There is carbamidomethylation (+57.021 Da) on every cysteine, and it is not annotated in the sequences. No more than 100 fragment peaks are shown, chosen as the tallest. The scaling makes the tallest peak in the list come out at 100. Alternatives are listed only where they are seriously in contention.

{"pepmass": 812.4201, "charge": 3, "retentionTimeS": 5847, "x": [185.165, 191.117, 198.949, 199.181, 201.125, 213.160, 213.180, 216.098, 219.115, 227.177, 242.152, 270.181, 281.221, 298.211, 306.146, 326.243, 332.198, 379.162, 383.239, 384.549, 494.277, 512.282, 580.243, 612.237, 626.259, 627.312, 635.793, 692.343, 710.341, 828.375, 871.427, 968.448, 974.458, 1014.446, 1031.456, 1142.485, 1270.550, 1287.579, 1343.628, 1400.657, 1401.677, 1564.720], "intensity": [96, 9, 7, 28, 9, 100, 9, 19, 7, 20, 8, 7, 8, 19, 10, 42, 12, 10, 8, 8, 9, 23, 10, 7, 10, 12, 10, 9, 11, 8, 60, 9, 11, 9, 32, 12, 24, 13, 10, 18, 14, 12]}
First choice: LVLIAFSQYLQQCPFDEHVK, high
Formula: C113H171N27O31S
Calculated mass: 2434.2355 Da
Precursor error: +1.2 ppm
Share of listed intensity explained: 77%
From protein: Albumin (ALB, P02769)
Species: Bos taurus
Assignments:
185.165	a2
199.181	internal LI-CO
213.160	b2
216.098	internal SQ
227.177	internal LI
242.152	internal LQ
298.211	internal LIA
306.146	internal AFS
326.243	b3
332.198	internal IAF
379.162	internal SQY
383.239	y3
494.277	y4-H2O
512.282	y4
626.259	internal PFDEH
627.312	y5
871.427	y7
1014.446	y8-NH3
1031.456	y8
1142.485	y9-NH3
1270.550	y10-NH3
1287.579	y10
1400.657	y11

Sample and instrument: The sample derives from Homo sapiens. Recorded for this sample: strain: SGBS; material: differentiating adipocytes (cells); treatment: adipogenic differentiation; extract: acetyl-lysine immunoaffinity enriched peptides. Proteins were digested with trypsin. Data acquired on Q Exactive HF.